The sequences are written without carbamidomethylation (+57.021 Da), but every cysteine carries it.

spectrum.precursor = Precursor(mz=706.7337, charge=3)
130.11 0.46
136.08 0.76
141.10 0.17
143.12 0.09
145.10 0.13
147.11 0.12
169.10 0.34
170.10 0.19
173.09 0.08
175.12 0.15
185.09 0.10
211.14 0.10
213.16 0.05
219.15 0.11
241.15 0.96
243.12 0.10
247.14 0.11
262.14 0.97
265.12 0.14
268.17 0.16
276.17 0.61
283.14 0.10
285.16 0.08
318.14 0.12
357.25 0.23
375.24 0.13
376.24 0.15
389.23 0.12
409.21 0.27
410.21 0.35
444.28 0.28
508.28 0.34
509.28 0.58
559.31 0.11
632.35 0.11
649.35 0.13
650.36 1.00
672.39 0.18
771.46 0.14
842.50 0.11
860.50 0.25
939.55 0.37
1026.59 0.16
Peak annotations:
136.08  imm Y
145.10  a2
147.11  y1
173.09  b2
268.17  int. PAV
285.16  int. GNI
318.14  b3-H2O
357.25  y3
444.28  y4
559.31  y5
672.39  y6
771.46  y7
842.50  y8
939.55  y9
1026.59  y10
Match: ATYFGNIVLLSPAVIDSPLK
How sure: 0.99
Modifications: none
Formula: C100H160N22O28
Precursor error: +1.0 ppm
Bonds covered: 10 of 19
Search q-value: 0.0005
Protein match: Phospholipid transfer protein (PLTP, F7CR03)
Taxon: Equus caballus
Precursor neutral mass: 2117.179 Da
Order not shown by the fragments: A1-T2, Y3-L10, P18-L19

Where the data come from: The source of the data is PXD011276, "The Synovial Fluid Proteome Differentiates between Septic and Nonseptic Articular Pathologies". The specimen is from Equus caballus. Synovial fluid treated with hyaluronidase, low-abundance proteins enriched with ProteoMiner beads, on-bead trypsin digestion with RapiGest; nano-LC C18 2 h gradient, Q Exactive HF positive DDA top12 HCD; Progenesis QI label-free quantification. Conditions of this sample: material: synovial fluid; health: osteochondrosis; extract: ProteoMiner low-abundance protein enrichment, on-bead tryptic digest. Proteins were cut into peptides with trypsin.